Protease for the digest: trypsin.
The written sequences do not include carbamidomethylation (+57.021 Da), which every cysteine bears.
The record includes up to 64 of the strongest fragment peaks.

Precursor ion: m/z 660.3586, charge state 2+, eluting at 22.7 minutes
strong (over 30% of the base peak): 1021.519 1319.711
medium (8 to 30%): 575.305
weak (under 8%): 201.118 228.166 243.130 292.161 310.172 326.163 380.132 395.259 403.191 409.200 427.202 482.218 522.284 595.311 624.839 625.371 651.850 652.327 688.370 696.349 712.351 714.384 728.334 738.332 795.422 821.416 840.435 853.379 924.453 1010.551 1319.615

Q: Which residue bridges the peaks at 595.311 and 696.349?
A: Gap: 101.038 | Match: threonine (T) | Residue mass: 101.048

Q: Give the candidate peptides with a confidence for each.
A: AVKPEVTLGDYK - 0.99

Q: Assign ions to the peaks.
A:
  292.161 y2-18
  310.172 y2
  482.218 y4
  575.305 y10^2+
  595.311 y5
  624.839 y11^2+
  651.850 parent-17^2+
  696.349 y6
  795.422 y7
  924.453 y8
  1010.551 b10
  1021.519 y9
  1319.711 parent

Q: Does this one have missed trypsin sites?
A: No missed sites.

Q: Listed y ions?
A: y2, y4, y5, y6, y7, y8, y9, y10 and y11.

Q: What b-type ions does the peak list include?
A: b10.

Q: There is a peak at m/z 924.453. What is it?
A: m/z 924.453 is y8: the last 8 residues (EVTLGDYK), charge 1+.